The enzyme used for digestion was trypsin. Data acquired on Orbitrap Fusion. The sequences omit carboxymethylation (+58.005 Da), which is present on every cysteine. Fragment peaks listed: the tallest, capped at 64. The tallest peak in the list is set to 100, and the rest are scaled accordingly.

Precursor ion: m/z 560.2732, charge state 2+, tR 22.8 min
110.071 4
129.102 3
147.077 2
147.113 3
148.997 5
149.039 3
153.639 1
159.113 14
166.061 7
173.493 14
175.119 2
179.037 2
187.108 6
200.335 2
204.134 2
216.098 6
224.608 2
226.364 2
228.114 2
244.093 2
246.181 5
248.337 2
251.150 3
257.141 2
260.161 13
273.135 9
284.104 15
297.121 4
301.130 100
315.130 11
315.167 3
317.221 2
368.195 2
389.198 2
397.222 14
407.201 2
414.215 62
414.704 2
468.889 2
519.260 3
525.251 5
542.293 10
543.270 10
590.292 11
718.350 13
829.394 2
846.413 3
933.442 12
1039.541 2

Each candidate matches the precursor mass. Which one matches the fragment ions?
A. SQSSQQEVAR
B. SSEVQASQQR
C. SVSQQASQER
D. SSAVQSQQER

C

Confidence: confident
Interpreted peaks:
159.113: a(2)
175.119: y(1)
187.108: b(2)
315.167: internal VSQ
414.215: y(3)-H2O
414.704: y(7)-H2O 2+
519.260: y(4)
590.292: y(5)
718.350: y(6)
829.394: y(7)-NH3
846.413: y(7)
933.442: y(8)